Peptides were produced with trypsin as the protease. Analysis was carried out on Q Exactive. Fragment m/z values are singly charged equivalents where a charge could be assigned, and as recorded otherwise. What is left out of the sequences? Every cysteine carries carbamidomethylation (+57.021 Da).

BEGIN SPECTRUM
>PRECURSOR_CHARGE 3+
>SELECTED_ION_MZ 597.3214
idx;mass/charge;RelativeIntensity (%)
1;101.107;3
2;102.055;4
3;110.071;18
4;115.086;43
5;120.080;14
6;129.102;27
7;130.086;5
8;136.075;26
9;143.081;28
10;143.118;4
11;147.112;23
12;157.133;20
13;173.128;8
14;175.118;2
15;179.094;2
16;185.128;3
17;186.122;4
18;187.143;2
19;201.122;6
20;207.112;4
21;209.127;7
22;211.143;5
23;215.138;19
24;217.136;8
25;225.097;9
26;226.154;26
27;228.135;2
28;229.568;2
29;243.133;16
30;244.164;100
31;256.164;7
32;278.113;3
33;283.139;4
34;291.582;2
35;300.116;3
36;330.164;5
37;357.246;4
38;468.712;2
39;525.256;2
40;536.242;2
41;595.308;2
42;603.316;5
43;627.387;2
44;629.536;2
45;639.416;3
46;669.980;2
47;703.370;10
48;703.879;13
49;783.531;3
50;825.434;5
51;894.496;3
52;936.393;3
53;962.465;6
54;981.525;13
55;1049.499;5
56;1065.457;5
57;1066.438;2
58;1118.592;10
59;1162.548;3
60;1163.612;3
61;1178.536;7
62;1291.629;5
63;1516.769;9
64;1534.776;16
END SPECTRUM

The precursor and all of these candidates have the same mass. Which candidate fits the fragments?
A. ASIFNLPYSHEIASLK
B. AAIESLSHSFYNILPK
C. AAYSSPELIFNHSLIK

B. The counts of b and y ions that match are 1 for A, 11 for B and 3 for C.

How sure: secure, 99%
Peaks accounted for:
147.112 → y1
244.164 → y2
357.246 → y3
894.496 → y7
981.525 → y8
1118.592 → y9
603.316 → y10^2
703.370 → y12^2
1534.776 → y13
143.081 → b2
256.164 → b3
129.102 → y1-H2O
130.086 → y1-NH3
226.154 → y2-H2O
1516.769 → y13-H2O
115.086 → a2
157.133 → internal-AI-CO
173.128 → internal-SL-CO
185.128 → internal-AI
201.122 → internal-SL
211.143 → internal-LP
215.138 → internal-IE-CO
225.097 → internal-SH
243.133 → internal-IE
278.113 → internal-YN
330.164 → internal-IES
101.107 → K immonium
102.055 → E immonium
110.071 → H immonium
120.080 → F immonium
136.075 → Y immonium